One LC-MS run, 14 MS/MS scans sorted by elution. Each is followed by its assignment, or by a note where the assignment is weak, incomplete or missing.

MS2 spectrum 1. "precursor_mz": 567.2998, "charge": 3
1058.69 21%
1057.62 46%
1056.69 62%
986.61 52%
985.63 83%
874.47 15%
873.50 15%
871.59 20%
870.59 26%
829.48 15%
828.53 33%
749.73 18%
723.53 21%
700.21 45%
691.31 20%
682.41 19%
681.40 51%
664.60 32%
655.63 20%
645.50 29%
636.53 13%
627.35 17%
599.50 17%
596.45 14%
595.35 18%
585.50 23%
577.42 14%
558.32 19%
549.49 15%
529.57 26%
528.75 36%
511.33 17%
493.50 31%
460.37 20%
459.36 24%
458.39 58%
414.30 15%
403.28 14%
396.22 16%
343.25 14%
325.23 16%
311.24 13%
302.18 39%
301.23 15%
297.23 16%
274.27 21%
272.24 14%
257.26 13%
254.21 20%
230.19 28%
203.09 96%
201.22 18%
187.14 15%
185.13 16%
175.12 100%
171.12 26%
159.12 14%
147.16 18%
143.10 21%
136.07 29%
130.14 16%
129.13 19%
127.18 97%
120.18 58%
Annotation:
| m/z | ion |
|---|---|
| 147.16 | y1 |
| 458.39 | y4 |
| 595.35 | y5 |
| 723.53 | y6 |
| 870.59 | y7 |
| 985.63 | y8 |
| 493.50 | y8^2 |
| 1056.69 | y9 |
| 528.75 | y9^2 |
| 585.50 | y10^2 |
| 664.60 | y12^2 |
| 700.21 | y13^2 |
| 749.73 | y14^2 |
| 203.09 | b2 |
| 302.18 | b3 |
| 577.42 | y5-H2O |
| 655.63 | y12-H2O^2 |
| 185.13 | b2-H2O |
| 175.12 | a2 |
| 274.27 | a3 |
| 120.18 | immonium F |
| 459.36 | y4 13C |
| 986.61 | y8 13C |
| 1057.62 | y9 13C |
Top hit: AMVAGTLAN[+0.9840]FQHPTLK
Estimated confidence: 90%
Lower-ranked matches: AMVAGTLANFQ[+0.9840]HPTLK, probability 5%
Localization is not certain.
Mass error: +0.7 ppm

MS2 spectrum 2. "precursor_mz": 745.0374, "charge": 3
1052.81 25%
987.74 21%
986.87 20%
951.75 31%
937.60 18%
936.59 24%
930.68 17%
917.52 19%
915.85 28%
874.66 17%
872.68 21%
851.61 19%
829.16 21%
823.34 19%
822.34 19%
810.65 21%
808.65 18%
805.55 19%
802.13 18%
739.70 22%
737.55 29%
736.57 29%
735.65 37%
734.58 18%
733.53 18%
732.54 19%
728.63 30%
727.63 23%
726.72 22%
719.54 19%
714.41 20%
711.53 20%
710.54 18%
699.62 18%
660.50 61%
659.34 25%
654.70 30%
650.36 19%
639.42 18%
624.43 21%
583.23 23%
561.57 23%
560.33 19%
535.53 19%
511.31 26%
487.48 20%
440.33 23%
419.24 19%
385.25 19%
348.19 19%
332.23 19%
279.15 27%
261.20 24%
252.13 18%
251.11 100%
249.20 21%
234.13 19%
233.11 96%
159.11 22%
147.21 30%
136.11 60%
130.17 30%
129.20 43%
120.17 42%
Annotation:
| m/z | ion |
|---|---|
| 511.31 | y4 |
| 624.43 | y5 |
| 737.55 | y6 |
| 808.65 | y7 |
| 936.59 | y9 |
| 654.70 | y13^2 |
| 829.16 | y16^2 |
| 872.68 | y17^2 |
| 951.75 | y19^2 |
| 261.20 | b2 |
| 332.23 | b3 |
| 805.55 | b17^2 |
| 385.25 | b4-H2O |
| 233.11 | a2 |
| 440.33 | y3 or y8^2 |
| 120.17 | immonium F |
| 937.60 | y9 13C |
Top hit: FIAASSSDFN[+0.9840]GAQGAAILAHQR
Estimated confidence: 85%
Lower-ranked matches: FIAASSSDFNGAQ[+0.9840]GAAILAHQR, probability 10%
Localization is not certain.
Mass error: -0.9 ppm

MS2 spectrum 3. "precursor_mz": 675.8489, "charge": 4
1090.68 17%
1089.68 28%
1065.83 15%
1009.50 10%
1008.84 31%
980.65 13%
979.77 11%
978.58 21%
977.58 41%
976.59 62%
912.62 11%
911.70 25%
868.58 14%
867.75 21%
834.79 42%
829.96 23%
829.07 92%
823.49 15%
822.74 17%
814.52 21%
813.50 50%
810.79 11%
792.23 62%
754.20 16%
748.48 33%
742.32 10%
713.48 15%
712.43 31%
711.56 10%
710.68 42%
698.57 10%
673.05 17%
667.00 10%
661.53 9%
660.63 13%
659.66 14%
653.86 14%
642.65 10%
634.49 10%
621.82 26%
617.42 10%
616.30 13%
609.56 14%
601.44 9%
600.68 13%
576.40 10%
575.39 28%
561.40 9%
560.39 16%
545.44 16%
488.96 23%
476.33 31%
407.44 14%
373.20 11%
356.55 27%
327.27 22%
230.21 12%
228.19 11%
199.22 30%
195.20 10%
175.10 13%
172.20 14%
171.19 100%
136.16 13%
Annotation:
| m/z | ion |
|---|---|
| 175.10 | y1 |
| 476.33 | y4 |
| 575.39 | y5 |
| 712.43 | y6 |
| 813.50 | y7 |
| 407.44 | y7^2 |
| 976.59 | y8 |
| 488.96 | y8^2 |
| 1089.68 | y9 |
| 545.44 | y9^2 |
| 609.56 | y10^2 |
| 754.20 | y13^2 |
| 810.79 | y14^2 |
| 911.70 | y16^2 |
| 1008.84 | y18^2 |
| 673.05 | y18^3 |
| 748.48 | y20^3 |
| 792.23 | y21^3 |
| 834.79 | y22^3 |
| 199.22 | b2 |
| 327.27 | b3 |
| 171.19 | a2 |
| 710.68 | y12^2 or y19^3 |
| 136.16 | immonium Y |
| 576.40 | y5 13C |
| 713.48 | y6 13C |
| 814.52 | y7 13C |
| 977.58 | y8 13C |
| 1090.68 | y9 13C |
Top hit: VVQMLLGHSDLSTTQIYTHVATER via the M+1 peak
Estimated confidence: 40%
Lower-ranked matches: VVQMLLGHSDLSTTQ[+0.9840]IYTHVATER, probability 40%

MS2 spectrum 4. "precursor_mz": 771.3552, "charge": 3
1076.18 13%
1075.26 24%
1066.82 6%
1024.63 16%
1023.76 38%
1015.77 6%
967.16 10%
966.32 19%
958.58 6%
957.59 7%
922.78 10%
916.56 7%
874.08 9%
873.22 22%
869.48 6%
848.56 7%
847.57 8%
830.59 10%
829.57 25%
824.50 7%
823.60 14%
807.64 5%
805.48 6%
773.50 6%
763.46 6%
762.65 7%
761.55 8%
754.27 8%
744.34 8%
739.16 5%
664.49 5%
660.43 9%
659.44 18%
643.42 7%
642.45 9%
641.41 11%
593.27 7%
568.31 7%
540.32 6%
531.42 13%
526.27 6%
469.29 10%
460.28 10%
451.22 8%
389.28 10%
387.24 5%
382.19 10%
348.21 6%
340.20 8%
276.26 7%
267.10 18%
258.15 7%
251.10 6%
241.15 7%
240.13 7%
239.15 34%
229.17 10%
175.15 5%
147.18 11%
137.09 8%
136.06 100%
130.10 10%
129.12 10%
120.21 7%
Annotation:
| m/z | ion |
|---|---|
| 147.18 | y1 |
| 276.26 | y2 |
| 389.28 | y3 |
| 460.28 | y4 |
| 531.42 | y5 |
| 659.44 | y6 |
| 829.57 | y8 |
| 957.59 | y9 |
| 823.60 | y15^2 |
| 873.22 | y16^2 |
| 922.78 | y17^2 |
| 966.32 | y18^2 |
| 1023.76 | y19^2 |
| 1075.26 | y20^2 |
| 267.10 | b2 |
| 382.19 | b3 |
| 469.29 | b4 |
| 129.12 | y1-H2O |
| 258.15 | y2-H2O |
| 641.41 | y6-H2O |
| 451.22 | b4-H2O |
| 239.15 | a2 |
| 540.32 | a5 |
| 136.06 | immonium Y |
| 660.43 | y6 13C |
| 830.59 | y8 13C |
Top hit: YCDSVVCHIN[+0.9840]GYQGIQAALEK
Estimated confidence: 80%
Lower-ranked matches: YCDSVVCHINGYQ[+0.9840]GIQAALEK, probability 5%
Localization is not certain.

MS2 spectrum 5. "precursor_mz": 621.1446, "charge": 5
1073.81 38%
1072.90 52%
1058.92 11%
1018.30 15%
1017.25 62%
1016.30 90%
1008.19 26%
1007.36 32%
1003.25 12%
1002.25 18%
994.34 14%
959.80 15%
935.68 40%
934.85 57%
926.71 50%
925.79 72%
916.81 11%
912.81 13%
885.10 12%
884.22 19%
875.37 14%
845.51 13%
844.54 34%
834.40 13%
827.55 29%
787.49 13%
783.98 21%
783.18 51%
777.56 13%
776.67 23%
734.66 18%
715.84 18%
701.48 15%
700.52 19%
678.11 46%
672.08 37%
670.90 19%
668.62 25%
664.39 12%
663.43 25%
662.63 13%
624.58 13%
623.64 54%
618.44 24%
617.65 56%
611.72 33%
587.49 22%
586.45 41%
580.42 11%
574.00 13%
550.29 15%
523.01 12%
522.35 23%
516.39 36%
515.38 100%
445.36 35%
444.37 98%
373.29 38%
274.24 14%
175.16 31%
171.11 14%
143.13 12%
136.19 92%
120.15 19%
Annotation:
| m/z | ion |
|---|---|
| 175.16 | y1 |
| 274.24 | y2 |
| 373.29 | y3 |
| 444.37 | y4 |
| 515.38 | y5 |
| 586.45 | y6 |
| 700.52 | y7 |
| 787.49 | y8 |
| 844.54 | y9 |
| 959.80 | y18^2 |
| 550.29 | b5 |
| 663.43 | b6 |
| 678.11 | b18^3 |
| 1072.90 | b19^2 |
| 522.35 | a5 |
| 136.19 | immonium Y |
| 445.36 | y4 13C |
| 516.39 | y5 13C |
| 664.39 | b6 13C |
| 845.51 | y9 13C |
Top hit: IPAHMIIIASHR[+0.9840]PDITTYLLGSNAAAVVR
Estimated confidence: 35%
Lower-ranked matches: IPAHMIIIASHRPDITTYLLGSN[+0.9840]AAAVVR, probability 20%; IPAHMIIIASHRPDITTYLLGSNAAAVVR via the M+1 peak, probability 15%

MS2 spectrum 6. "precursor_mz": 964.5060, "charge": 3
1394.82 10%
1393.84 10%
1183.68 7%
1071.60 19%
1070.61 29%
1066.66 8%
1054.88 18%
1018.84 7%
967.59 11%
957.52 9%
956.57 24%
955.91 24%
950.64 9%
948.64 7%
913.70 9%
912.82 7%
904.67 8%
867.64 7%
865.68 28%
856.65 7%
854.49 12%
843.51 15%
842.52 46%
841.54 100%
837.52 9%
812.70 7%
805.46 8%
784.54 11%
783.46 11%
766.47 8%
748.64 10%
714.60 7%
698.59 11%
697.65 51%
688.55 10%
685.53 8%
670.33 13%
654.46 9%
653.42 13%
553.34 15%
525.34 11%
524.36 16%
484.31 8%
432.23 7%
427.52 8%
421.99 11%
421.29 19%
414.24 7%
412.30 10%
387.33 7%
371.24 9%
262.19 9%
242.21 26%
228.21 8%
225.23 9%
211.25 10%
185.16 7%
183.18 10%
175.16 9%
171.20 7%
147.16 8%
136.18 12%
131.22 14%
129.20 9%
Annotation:
| m/z | ion |
|---|---|
| 175.16 | y1 |
| 387.33 | y3 |
| 524.36 | y4 |
| 841.54 | y7 |
| 421.29 | y7^2 |
| 956.57 | y8 |
| 1070.61 | y9 |
| 1183.68 | y10 |
| 1393.84 | y12 |
| 697.65 | y12^2 |
| 912.82 | y17^2 |
| 1054.88 | y20^2 |
| 242.21 | b2 |
| 371.24 | b3 |
| 670.33 | b6 |
| 783.46 | b7 |
| 854.49 | b8 |
| 967.59 | b9 |
| 484.31 | b9^2 |
| 1066.66 | b10 |
| 225.23 | b2-NH3 |
| 653.42 | b6-NH3 |
| 766.47 | b7-NH3 |
| 837.52 | b8-NH3 |
| 950.64 | b9-NH3 |
| 136.18 | immonium Y |
| 842.52 | y7 13C |
| 957.52 | y8 13C |
| 1071.60 | y9 13C |
| 1394.82 | y12 13C |
Top hit: LQEGQNIALVSDAGTPLINDPGYHLVR via the M+1 peak
Estimated confidence: 85%

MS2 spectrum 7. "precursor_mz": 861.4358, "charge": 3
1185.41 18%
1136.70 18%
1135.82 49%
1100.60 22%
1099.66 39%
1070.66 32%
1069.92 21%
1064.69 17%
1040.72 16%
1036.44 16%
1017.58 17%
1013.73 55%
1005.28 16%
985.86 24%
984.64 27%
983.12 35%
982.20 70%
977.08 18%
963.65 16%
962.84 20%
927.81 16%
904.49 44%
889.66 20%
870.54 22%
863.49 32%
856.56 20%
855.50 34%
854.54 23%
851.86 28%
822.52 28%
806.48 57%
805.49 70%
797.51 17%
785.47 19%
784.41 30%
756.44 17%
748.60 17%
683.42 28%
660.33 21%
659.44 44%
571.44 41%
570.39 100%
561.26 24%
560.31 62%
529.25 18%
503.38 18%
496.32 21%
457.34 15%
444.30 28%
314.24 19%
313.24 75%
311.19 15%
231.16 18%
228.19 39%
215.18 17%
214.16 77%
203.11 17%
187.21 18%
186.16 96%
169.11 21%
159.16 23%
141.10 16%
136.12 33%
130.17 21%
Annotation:
| m/z | ion |
|---|---|
| 570.39 | y5 |
| 683.42 | y6 |
| 784.41 | y7 |
| 855.50 | y8 |
| 984.64 | y9 |
| 1099.66 | y10 |
| 863.49 | y16^2 |
| 927.81 | y17^2 |
| 1013.73 | y19^2 |
| 1135.82 | y21^2 |
| 1185.41 | y22^2 |
| 214.16 | b2 |
| 313.24 | b3 |
| 444.30 | b4 |
| 854.54 | y16-H2O^2 |
| 186.16 | a2 |
| 571.44 | y5 13C |
| 785.47 | y7 13C |
| 856.56 | y8 13C |
| 1100.60 | y10 13C |
Top hit: NVVMITAQN[+0.9840]HGFAVDEATLPANLR
Estimated confidence: 70%
Lower-ranked matches: NVVMITAQ[+0.9840]NHGFAVDEATLPANLR, probability 5%
Localization is not certain.

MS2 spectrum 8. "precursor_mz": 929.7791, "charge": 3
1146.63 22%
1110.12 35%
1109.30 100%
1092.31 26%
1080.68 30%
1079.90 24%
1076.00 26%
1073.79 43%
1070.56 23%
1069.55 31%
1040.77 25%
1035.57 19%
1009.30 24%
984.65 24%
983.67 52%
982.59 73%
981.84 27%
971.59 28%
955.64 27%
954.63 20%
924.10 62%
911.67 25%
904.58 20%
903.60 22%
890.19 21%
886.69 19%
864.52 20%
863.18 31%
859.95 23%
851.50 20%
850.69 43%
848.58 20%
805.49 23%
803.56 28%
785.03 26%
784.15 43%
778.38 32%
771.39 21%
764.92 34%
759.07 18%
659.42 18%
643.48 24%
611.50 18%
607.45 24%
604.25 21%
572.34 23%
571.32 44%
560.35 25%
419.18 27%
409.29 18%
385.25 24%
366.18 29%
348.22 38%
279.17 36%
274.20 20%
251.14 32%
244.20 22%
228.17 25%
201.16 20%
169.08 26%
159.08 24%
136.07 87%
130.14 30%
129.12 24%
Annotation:
| m/z | ion |
|---|---|
| 982.59 | y9 |
| 1069.55 | y10 |
| 1073.79 | y20^2 |
| 863.18 | y24^3 |
| 201.16 | b2 |
| 971.59 | b9 |
| 803.56 | b15^2 |
| 859.95 | b16^2 |
| 903.60 | b17^2 |
| 1035.57 | b20-H2O^2 |
| 571.32 | y5 or b5 |
| 771.39 | y7 or b7 |
| 1009.30 | y19^2 or b19^2 |
| 1109.30 | y21^2 or b21^2 |
| 924.10 | precursor-H2O^3 |
| 983.67 | y9 13C |
| 1070.56 | y10 13C |
Top hit: EALEKAEEAGVDLVEISPNAEPPVCR with a sodium ion in place of a proton (+21.982 Da); the site is not settled
Estimated confidence: 40%

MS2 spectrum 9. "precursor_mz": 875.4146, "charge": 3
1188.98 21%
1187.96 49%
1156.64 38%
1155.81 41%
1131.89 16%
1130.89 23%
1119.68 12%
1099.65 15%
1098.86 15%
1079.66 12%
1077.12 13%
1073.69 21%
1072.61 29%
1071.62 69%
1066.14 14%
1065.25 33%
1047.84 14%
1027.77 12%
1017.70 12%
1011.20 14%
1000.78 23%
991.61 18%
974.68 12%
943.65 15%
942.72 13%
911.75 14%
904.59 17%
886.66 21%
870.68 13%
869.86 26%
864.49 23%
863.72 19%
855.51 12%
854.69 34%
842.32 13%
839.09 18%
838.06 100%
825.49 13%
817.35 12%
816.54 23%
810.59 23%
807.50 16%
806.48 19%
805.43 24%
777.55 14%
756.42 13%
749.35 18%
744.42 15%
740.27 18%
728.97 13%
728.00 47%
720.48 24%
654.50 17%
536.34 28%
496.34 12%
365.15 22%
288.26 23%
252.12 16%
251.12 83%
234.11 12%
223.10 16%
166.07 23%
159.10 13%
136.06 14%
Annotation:
| m/z | ion |
|---|---|
| 288.26 | y2 |
| 744.42 | y6 |
| 974.68 | y8 |
| 1071.62 | y9 |
| 536.34 | y9^2 |
| 886.66 | y15^2 |
| 1000.78 | y17^2 |
| 1065.25 | y18^2 |
| 1130.89 | y19^2 |
| 1187.96 | y20^2 |
| 838.06 | y21^3 |
| 251.12 | b2 |
| 365.15 | b3 |
| 496.34 | b4 |
| 740.27 | b6 |
| 654.50 | b11^2 |
| 728.00 | b12^2 |
| 777.55 | b13^2 |
| 869.86 | precursor-H2O^3 |
| 1072.61 | y9 13C |
Top hit: LHNMEDLFGEVM[+15.9949]VPTEEVVEIR plus a sodium ion in place of a proton (+21.982 Da), site not determined
Estimated confidence: 85%

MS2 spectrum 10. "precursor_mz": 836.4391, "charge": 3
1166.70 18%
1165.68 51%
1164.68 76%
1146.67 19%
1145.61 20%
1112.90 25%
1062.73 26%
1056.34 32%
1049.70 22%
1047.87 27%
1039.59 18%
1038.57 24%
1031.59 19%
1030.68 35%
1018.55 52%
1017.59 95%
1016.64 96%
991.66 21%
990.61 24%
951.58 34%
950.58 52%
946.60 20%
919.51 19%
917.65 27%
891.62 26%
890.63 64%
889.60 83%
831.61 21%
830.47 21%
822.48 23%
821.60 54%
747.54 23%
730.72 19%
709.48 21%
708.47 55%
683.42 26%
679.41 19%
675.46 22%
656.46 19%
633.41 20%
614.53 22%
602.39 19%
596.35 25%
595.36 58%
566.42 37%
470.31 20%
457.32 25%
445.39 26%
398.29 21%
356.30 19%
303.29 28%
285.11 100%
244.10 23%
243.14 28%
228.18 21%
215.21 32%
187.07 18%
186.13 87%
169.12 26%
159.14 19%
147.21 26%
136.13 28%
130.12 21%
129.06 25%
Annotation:
| m/z | ion |
|---|---|
| 147.21 | y1 |
| 303.29 | y3 |
| 830.47 | y8 |
| 917.65 | y9 |
| 228.18 | b2 |
| 186.13 | y2-H2O |
| 285.11 | y3-H2O |
| 398.29 | y4-H2O |
Top hit: NLEDLGLEFVFPDTSDSLVLVGK
Estimated confidence: 80%

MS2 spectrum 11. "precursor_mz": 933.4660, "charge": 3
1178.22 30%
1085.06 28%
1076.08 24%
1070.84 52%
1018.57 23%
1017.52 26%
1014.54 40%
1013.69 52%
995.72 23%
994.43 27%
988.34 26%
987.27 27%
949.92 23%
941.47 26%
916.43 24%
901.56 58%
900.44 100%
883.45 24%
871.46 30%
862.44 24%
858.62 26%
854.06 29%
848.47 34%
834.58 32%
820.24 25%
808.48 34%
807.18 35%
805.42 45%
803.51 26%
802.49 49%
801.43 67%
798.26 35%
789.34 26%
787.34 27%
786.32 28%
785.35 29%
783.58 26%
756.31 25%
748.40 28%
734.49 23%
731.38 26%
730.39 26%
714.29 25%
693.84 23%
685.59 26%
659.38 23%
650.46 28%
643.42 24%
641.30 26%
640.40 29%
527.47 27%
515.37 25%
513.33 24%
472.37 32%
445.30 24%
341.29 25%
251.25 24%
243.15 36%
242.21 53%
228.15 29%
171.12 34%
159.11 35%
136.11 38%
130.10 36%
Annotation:
| m/z | ion |
|---|---|
| 341.29 | y3 |
| 472.37 | y4 |
| 730.39 | y6 |
| 801.43 | y7 |
| 900.44 | y8 |
| 1070.84 | y19^2 |
| 714.29 | y19^3 |
| 171.12 | b2 |
| 242.21 | b3 |
| 130.10 | y1-NH3 |
| 640.40 | b7-H2O |
| 883.45 | b9-NH3 or y8-NH3 |
| 949.92 | y17^2 or b18^2 |
| 1013.69 | y18^2 or y9 |
| 901.56 | y8 13C |
Top hit: LGAMATINQVIDQETAQLVAEEMGHK via the M+1 peak
Estimated confidence: 30%
Lower-ranked matches: LGAMATIN[+0.9840]QVIDQETAQLVAEEMGHK, probability 15%; LGAMATINQVIDQ[+0.9840]ETAQLVAEEMGHK, probability 15%; LGAMATINQVIDQETAQ[+0.9840]LVAEEMGHK, probability 10%

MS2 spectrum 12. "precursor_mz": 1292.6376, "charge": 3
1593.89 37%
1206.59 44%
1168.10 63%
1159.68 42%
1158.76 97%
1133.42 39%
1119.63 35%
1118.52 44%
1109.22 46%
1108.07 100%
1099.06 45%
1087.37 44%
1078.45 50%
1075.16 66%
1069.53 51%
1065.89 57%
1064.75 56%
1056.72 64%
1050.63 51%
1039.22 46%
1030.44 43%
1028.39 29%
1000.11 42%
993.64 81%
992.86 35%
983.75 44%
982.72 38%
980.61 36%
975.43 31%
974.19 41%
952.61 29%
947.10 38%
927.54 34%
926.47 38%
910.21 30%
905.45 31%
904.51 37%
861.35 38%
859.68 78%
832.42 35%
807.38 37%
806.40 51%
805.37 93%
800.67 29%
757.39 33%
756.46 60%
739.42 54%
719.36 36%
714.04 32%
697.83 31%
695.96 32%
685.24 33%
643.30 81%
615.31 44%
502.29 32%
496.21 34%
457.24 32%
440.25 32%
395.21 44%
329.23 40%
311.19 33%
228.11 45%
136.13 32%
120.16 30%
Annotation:
| m/z | ion |
|---|---|
| 1206.59 | y12 |
| 1065.89 | y20^2 |
| 120.16 | immonium F |
Top hit: AQGINETLFMALITLESQENHSIQPSELSCALGSSR via the M+1 peak
Estimated confidence: 30%

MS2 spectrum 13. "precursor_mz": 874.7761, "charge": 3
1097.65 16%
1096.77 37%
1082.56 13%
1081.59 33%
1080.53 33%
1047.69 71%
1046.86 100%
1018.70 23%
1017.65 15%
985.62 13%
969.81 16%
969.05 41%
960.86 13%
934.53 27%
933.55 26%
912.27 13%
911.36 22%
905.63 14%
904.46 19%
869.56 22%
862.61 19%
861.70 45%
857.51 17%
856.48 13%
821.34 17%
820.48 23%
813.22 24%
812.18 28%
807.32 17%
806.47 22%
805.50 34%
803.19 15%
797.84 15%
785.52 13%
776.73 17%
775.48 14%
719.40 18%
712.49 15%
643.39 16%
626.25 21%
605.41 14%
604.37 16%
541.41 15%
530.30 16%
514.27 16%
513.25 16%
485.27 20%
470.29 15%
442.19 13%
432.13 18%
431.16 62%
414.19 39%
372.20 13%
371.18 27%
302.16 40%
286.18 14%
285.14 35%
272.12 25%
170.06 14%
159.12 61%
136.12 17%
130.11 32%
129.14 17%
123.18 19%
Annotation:
| m/z | ion |
|---|---|
| 604.37 | y5 |
| 719.40 | y6 |
| 820.48 | y7 |
| 933.55 | y8 |
| 1080.53 | y9 |
| 776.73 | y14^2 |
| 812.18 | y15^2 |
| 861.70 | y16^2 |
| 911.36 | y17^2 |
| 1046.86 | y20^2 |
| 302.16 | b2 |
| 431.16 | b3 |
| 530.30 | b4 |
| 129.14 | y1-H2O |
| 130.11 | y1-NH3 |
| 159.12 | immonium W |
| 432.13 | b3 13C |
Top hit: WDEVGVDVVAEATGLFLTDETARK via the M+1 peak
Estimated confidence: 25%

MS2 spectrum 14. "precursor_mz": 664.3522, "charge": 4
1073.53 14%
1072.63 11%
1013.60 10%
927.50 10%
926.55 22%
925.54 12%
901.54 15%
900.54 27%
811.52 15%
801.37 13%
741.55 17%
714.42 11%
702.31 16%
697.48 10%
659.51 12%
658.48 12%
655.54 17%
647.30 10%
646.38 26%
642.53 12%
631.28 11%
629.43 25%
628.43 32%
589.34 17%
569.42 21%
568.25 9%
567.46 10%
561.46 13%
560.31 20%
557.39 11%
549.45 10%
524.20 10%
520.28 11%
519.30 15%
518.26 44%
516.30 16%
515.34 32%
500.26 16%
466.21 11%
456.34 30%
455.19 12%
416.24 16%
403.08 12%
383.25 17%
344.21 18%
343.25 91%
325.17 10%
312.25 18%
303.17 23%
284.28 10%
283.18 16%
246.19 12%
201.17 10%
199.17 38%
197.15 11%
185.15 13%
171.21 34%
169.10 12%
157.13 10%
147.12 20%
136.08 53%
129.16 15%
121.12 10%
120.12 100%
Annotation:
| m/z | ion |
|---|---|
| 147.12 | y1 |
| 246.19 | y2 |
| 343.25 | y3 |
| 456.34 | y4 |
| 569.42 | y5 |
| 697.48 | y6 |
| 811.52 | y7 |
| 926.55 | y8 |
| 1073.53 | y9 |
| 199.17 | b2 |
| 312.25 | b3 |
| 383.25 | b4 |
| 567.46 | b6 |
| 714.42 | b7 |
| 900.54 | b9 |
| 1013.60 | b10 |
| 129.16 | y1-H2O |
| 171.21 | a2 |
| 120.12 | immonium F |
| 136.08 | immonium Y |
| 901.54 | b9 13C |
| 927.50 | y8 13C |
Top hit: VVIAPSFADIFYGNSFN[+0.9840]NQLLPVK
Estimated confidence: 40%
Lower-ranked matches: VVIAPSFADIFYGN[+0.9840]SFNNQLLPVK, probability 40%; VVIAPSFADIFYGNSFNNQLLPVK via the M+1 peak, probability 10%

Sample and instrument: Digested with trypsin. Precursors were fragmented using HCD; instrument: Orbitrap Fusion. Expect fragment mass errors of up to 0.5 m/z.